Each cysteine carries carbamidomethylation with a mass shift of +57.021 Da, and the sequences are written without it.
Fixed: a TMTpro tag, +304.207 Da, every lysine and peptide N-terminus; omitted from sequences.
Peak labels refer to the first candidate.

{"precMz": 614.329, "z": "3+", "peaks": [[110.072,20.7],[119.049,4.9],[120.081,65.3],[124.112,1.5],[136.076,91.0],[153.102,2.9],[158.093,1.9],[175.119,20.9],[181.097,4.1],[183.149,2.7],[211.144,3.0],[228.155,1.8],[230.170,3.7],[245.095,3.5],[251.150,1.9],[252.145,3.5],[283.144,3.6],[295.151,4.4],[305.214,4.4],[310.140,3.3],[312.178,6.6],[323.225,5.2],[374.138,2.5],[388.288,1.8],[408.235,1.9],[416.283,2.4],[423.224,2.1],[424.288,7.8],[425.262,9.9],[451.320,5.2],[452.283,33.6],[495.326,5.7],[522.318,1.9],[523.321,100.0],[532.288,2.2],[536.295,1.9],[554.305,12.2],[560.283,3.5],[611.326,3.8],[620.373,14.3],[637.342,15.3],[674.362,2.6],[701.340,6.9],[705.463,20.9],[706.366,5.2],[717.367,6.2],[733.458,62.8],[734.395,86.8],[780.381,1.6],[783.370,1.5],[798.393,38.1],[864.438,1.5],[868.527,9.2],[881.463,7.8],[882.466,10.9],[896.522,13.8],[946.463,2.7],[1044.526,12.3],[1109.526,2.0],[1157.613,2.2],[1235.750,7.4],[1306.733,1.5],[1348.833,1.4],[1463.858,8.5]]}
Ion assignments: {"523.32": "b2", "136.08": "imm Y", "734.40": "y6-64", "120.08": "imm F", "733.46": "b4", "798.39": "y6", "452.28": "b1", "705.46": "a4", "175.12": "y1", "110.07": "imm H", "637.34": "y5-64", "620.37": "b3", "896.52": "b5", "1044.53": "y8-64", "554.31": "y4", "425.26": "y3", "868.53": "a5", "881.46": "y7-64", "424.29": "a1", "701.34": "y5", "312.18": "y2", "495.33": "a2", "305.21": "whole tag", "295.15": "y2-17", "245.10": "internal-PM(+15.99)", "211.14": "internal-PL", "183.15": "internal-PL-28", "374.14": "internal-PM(+15.99)E", "1157.61": "y9-64", "251.15": "internal-LH", "408.24": "y3-17", "536.30": "y4-18", "158.09": "y1-17", "780.38": "y6-18"}
Ranking:
  FAPLYFPM(+15.99)ELHR (prob. 98%)
Chemical formula: C82[13C]7H130N18[15N]2O20S; Matched intensity: 86%; Bond coverage: 11 of 11; Source protein: Heme oxygenase 2 (HMOX2, P30519); Residues: 94-105; Observed mass: 1839.965 Da; Termini: one end was not made by the enzyme; Stretches of unproven order: none

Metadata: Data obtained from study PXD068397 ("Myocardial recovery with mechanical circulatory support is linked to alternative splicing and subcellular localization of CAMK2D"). The sample comes from Homo sapiens. Protease used: trypsin. The spectra were recorded on Q Exactive HF-X. These are deconvoluted peaks, so an ion of higher charge, the precursor included, can appear at its 1+ m/z.